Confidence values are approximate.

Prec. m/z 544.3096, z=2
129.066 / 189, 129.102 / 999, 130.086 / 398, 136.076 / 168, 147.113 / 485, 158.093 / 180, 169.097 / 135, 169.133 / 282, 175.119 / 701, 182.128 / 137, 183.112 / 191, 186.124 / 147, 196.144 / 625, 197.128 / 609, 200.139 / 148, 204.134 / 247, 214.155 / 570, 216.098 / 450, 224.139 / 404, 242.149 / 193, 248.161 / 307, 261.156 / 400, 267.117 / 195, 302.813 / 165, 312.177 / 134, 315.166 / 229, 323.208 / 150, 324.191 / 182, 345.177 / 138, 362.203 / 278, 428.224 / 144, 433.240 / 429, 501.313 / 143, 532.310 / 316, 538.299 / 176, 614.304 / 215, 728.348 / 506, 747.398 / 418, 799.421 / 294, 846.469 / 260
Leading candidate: QLVSQVANTK
How sure: 99%
PTMs: none; Mass error: +1.2 ppm; Explained intensity: 48%; Cleavages seen: 7 of 9; Source protein: NADH-quinone oxidoreductase chain L (nuoL, B4EZ49); Protein positions: 516-525
Labelled peaks: 129.10 (y1-H2O), 214.16 (a2), 147.11 (y1), 433.24 (y4), 747.40 (y7), 224.14 (b2-H2O), 130.09 (y1-NH3), 532.31 (y5), 248.16 (y2), 362.20 (y3), 846.47 (y8), 315.17 (VSQ internal), 242.15 (b2), 324.19 (b3-NH3), 538.30 (b5-H2O), 323.21 (b3-H2O), 345.18 (y3-NH3)
Likely also present: RAEAWNVGGK [z=2] - 204.13 (y2), 261.16 (y3), 428.22 (b4), 614.30 (b5), 728.35 (b6)

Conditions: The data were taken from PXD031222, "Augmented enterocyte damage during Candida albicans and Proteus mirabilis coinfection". Organisms in this study: Candida albicans and Proteus mirabilis HI4320. The protein sample was treated with trypsin for digestion. Spectrometer: Q Exactive HF.